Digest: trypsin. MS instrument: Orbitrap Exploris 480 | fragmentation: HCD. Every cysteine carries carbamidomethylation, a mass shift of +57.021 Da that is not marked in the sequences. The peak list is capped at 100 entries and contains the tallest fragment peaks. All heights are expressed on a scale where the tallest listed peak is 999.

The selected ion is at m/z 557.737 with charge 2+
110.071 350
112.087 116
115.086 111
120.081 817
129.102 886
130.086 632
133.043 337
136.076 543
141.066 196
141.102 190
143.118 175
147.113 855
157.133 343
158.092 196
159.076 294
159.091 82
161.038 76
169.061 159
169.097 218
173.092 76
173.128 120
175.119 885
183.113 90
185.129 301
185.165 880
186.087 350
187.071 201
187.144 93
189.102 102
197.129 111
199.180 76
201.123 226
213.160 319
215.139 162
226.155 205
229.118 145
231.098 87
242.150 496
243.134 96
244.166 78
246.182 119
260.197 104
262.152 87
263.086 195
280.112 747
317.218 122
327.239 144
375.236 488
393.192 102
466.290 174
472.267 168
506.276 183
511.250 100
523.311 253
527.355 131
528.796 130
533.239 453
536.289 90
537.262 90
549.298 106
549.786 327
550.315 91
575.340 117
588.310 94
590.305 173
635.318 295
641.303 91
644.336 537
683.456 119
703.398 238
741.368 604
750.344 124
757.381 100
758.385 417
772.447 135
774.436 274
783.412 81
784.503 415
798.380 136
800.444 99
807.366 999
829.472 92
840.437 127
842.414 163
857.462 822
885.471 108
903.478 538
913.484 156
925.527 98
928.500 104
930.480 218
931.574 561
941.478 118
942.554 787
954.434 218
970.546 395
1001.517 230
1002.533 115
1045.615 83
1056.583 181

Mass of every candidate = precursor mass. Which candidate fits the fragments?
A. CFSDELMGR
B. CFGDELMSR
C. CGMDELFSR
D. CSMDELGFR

B

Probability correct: 0.99
Marked peaks: 112.087 -> imm. R-NH3 | 120.081 -> imm. F | 133.043 -> a1 | 158.092 -> y1-NH3 | 175.119 -> y1 | 262.152 -> y2 | 280.112 -> a2 | 393.192 -> y3 | 506.276 -> y4 | 635.318 -> y5 | 750.344 -> y6 | 807.366 -> y7 | 954.434 -> y8